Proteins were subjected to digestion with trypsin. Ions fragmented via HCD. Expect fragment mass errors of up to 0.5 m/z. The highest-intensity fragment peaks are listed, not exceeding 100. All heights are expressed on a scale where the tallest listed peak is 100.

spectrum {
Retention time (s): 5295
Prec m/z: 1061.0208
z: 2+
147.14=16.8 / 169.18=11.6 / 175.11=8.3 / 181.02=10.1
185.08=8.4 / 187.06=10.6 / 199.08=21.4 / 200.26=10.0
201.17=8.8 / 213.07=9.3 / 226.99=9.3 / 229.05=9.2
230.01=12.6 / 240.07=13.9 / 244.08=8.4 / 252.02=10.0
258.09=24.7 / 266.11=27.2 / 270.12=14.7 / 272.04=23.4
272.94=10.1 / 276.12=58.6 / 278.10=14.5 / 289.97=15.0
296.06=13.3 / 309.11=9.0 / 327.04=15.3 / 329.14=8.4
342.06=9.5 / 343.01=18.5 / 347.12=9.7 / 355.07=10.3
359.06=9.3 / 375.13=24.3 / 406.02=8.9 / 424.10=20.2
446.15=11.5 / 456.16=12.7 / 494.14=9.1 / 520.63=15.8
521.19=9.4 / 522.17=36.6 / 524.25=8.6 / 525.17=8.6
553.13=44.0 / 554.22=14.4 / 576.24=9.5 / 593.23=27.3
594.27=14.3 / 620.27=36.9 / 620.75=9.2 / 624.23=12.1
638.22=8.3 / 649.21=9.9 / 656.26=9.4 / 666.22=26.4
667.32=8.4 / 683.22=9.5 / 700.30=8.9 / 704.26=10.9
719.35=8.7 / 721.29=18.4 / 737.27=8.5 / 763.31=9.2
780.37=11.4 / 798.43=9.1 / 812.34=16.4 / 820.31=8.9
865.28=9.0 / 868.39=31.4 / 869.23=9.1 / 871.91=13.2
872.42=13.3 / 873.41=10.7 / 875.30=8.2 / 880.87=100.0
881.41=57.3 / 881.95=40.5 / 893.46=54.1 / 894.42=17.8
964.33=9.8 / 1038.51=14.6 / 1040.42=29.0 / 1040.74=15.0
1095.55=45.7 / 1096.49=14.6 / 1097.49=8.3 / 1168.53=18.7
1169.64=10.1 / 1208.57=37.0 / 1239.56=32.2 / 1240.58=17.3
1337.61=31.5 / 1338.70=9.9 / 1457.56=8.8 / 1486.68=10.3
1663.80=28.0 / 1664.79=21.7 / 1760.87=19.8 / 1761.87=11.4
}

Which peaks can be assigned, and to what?
147.14: y_1, 258.09: y_2-H2O, 272.04: b_2-H2O, 276.12: y_2, 289.97: b_2, 343.01: b_3-H2O, 375.13: y_3, 522.17: y_4, 576.24: y_5-NH3, 593.23: y_5, 594.27: y_5 isotope, 638.22: b_6-H2O, 656.26: b_6, 704.26: y_6-NH3, 721.29: y_6, 868.39: y_7, 869.23: y_7 isotope, 880.87: y_16(2+), 1038.51: y_9, 1095.55: y_10, 1096.49: y_10 isotope, 1208.57: y_11, 1337.61: y_12, 1338.70: y_12 isotope, 1663.80: y_15, 1664.79: y_15 isotope, 1760.87: y_16, 1761.87: y_16 isotope

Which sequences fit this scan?
EC[Carbamidomethyl]APPTQELGGLFQAFVEK
Confidence in the match: secure

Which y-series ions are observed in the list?
y1, y2, y3, y4, y5, y6, y7, y9, y10, y11, y12, y15 and y16.